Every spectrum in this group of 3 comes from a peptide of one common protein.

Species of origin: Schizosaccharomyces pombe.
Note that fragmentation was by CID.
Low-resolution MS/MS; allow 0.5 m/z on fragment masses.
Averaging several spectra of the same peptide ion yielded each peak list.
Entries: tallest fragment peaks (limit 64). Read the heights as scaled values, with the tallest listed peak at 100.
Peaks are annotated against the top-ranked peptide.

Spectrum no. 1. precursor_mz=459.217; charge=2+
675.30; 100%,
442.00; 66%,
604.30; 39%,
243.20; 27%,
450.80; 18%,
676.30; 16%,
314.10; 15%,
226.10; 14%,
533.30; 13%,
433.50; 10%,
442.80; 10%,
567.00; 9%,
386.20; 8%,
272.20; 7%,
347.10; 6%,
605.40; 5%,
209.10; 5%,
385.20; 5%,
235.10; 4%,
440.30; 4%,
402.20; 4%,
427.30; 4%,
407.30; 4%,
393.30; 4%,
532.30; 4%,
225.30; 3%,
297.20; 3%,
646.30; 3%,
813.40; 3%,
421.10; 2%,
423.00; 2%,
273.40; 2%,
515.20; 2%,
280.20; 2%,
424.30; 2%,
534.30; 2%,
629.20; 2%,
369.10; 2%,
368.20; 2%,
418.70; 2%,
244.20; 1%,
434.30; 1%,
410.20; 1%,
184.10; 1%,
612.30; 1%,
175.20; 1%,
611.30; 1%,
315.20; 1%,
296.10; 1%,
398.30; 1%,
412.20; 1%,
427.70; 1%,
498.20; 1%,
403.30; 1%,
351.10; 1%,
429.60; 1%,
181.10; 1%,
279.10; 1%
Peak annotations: 226.10 b2-17 | 243.20 b2 | 272.20 y2 | 297.20 b3-17 | 314.10 b3 | 385.20 b4 | 386.20 y3 | 402.20 y7^2+ | 515.20 b5-17 | 532.30 b5 | 533.30 y4 | 534.30 y4 13C | 604.30 y5 | 605.40 y5 13C | 646.30 b6 | 675.30 y6 | 676.30 y6 13C
What it could be:
1. NQAAM(+15.99)NPR [0.99]

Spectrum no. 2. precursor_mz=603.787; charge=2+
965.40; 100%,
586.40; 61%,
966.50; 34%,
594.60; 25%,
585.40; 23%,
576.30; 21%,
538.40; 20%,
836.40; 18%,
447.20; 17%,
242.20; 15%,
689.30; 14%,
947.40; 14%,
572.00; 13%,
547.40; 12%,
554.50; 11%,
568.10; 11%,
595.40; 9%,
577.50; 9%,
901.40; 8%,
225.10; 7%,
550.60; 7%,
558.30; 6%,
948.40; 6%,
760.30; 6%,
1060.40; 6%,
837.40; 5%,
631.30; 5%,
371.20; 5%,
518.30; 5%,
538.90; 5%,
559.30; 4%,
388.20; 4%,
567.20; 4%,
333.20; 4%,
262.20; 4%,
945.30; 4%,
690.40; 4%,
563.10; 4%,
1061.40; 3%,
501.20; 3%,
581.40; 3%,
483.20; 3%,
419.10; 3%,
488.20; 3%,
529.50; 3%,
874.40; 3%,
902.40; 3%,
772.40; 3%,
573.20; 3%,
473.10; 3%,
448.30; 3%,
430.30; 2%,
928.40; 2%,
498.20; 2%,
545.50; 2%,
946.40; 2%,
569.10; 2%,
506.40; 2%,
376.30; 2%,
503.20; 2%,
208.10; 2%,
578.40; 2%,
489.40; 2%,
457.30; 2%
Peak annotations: 225.10 b2-17 | 242.20 b2 | 262.20 y2 | 333.20 y3 | 371.20 b3 | 447.20 y4 | 448.30 y4 13C | 483.20 y8^2+ | 501.20 b4-17 | 518.30 b4 | 538.40 y9-18^2+ | 547.40 y9^2+ | 558.30 y5-18 | 576.30 y5 | 594.60 precursor-18^2+ | 631.30 b5 | 689.30 y6 | 690.40 y6 13C | 760.30 b6 | 836.40 y7 | 837.40 y7 13C | 874.40 b7 | 928.40 b8-17 | 947.40 y8-18 | 965.40 y8 | 966.50 y8 13C | 1060.40 b9 | 1061.40 b9 13C
What it could be:
1. IQEM(+15.99)IENADK [0.99]

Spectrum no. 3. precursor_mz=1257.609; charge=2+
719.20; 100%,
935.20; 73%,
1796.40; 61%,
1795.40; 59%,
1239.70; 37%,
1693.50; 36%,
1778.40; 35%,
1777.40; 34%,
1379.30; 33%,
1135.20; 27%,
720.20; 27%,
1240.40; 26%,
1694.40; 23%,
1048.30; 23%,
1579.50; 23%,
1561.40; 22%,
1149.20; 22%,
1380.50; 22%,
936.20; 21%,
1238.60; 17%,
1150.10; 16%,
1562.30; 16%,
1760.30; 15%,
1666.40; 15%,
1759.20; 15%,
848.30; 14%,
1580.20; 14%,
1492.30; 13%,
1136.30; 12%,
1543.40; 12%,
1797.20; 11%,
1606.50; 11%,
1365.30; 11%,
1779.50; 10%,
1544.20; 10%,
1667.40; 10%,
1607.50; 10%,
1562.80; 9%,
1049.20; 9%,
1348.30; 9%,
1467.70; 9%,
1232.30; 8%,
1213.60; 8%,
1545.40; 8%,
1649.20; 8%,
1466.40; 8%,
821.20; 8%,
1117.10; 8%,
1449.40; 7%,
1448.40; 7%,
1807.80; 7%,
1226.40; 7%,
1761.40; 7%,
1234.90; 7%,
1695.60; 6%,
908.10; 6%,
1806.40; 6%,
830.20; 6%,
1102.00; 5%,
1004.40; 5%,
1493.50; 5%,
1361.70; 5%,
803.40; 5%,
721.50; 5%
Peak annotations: 719.20 y6 | 720.20 y6 13C | 821.20 b7 | 830.20 y7-18 | 848.30 y7 | 908.10 b8 | 935.20 y8 | 936.20 y8 13C | 1048.30 y9 | 1049.20 y9 13C | 1117.10 b10-18 | 1135.20 b10 | 1136.30 b10 13C | 1149.20 y10 | 1150.10 y10 13C | 1232.30 y11-18 | 1348.30 b12-17 | 1365.30 b12 | 1379.30 y12 | 1380.50 y12 13C | 1448.40 b13-18 | 1449.40 b13-17 | 1466.40 b13 | 1492.30 y13 | 1493.50 y13 13C | 1561.40 b14-18 | 1562.30 b14-18 13C | 1579.50 b14 | 1606.50 y14 | 1607.50 y14 13C | 1666.40 b15 | 1667.40 b15 13C | 1693.50 y15 | 1694.40 y15 13C | 1777.40 b16-18 | 1778.40 b16-18 13C | 1795.40 b16 | 1796.40 b16 13C | 1806.40 y16
What it could be:
1. SQLESYISNIETTISEPNVMMK [0.99]

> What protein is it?
Ribosome-associated molecular chaperone sks2 (sks2, Q10284).

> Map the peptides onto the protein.
NQAAMNPR (59-66), IQEMIENADK (518-527), SQLESYISNIETTISEPNVMMK (543-564).

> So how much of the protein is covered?
The peptides cover 40 of the 613 residues, i.e. 7%.